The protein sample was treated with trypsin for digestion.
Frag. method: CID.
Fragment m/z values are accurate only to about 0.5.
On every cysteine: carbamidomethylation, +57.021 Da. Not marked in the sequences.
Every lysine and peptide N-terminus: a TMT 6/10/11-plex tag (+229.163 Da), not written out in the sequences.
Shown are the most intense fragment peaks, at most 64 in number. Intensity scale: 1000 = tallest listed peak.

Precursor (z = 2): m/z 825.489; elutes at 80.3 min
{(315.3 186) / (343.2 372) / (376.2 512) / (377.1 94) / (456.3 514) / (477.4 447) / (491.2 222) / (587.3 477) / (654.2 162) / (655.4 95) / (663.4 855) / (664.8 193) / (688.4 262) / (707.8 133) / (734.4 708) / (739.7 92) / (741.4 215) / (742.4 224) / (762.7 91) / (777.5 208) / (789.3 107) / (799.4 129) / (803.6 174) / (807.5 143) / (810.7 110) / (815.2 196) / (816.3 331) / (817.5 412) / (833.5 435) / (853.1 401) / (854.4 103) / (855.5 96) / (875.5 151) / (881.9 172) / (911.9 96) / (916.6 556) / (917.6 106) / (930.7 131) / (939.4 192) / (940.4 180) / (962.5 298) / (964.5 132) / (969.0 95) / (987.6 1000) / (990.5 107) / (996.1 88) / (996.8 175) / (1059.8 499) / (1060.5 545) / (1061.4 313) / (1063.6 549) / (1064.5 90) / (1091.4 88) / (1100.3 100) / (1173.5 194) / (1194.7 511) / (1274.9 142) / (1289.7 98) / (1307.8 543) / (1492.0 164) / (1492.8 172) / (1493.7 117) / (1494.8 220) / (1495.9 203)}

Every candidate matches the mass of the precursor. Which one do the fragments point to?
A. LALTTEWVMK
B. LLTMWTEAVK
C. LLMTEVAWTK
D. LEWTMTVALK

LLMTEVAWTK, listed as C.

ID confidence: 99%
Identified fragments: 315.3 (a1+) | 343.2 (b1+) | 376.2 (y1+) | 377.1 (y1+ isotope) | 456.3 (b2+) | 477.4 (y2+) | 587.3 (b3+) | 663.4 (y3+) | 688.4 (b4+) | 734.4 (y4+) | 799.4 (b5-H2O+) | 816.3 (p-H2O++) | 817.5 (b5+) | 833.5 (y5+) | 916.6 (b6+) | 917.6 (b6+ isotope) | 962.5 (y6+) | 987.6 (b7+) | 1063.6 (y7+) | 1064.5 (y7+ isotope) | 1173.5 (b8+) | 1194.7 (y8+) | 1289.7 (y9-H2O+) | 1307.8 (y9+)